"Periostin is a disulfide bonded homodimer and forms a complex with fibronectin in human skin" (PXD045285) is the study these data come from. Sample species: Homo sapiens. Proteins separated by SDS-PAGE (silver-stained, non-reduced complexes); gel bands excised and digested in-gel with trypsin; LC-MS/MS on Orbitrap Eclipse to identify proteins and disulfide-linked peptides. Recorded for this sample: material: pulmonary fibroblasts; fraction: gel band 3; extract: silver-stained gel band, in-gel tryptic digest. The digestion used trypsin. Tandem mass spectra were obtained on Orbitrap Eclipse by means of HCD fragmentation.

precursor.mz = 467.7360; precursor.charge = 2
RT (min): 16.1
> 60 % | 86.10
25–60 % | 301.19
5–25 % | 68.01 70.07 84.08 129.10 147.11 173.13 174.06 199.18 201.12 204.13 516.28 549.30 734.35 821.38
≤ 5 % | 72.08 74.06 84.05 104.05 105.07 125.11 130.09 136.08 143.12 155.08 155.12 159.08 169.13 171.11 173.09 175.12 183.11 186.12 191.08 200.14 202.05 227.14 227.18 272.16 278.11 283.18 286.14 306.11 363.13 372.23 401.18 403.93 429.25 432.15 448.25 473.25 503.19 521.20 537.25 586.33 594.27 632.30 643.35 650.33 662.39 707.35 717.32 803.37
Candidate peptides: {"LSW[+31.9898]SGAPGK": "90%"}
Modified residues: dioxidation on W3
Elemental formula: C41H63N11O14
Precursor error: +2.0 ppm
Explained intensity: 73%
Backbone bonds with an ion: 8 of 8
Source protein: Collagen alpha-1(XII) chain (COL12A1, Q99715)
Species: Homo sapiens
Measured neutral mass: 933.457 Da
Stretches of unproven order: none
Fragment matches: imm L/I = 86.10, y3 = 301.19, y8 = 821.38, a2 = 173.13, y6 = 516.28, imm P = 70.07, b2 = 201.12, y1 = 147.11, imm K-17 = 84.08, y7 = 734.35, y2 = 204.13, y1-18 = 129.10, y5 = 429.25, y1-17 = 130.09, y3-18 = 283.18, y4 = 372.23, int(SW[+31.9898]) = 306.11, y7-17 = 717.32, b3-18 = 401.18, int(W[+31.9898]SG) = 363.13, b2-18 = 183.11, y8-18 = 803.37, int(SW[+31.9898]-28) = 278.11, int(PG) = 155.08, y2-18 = 186.12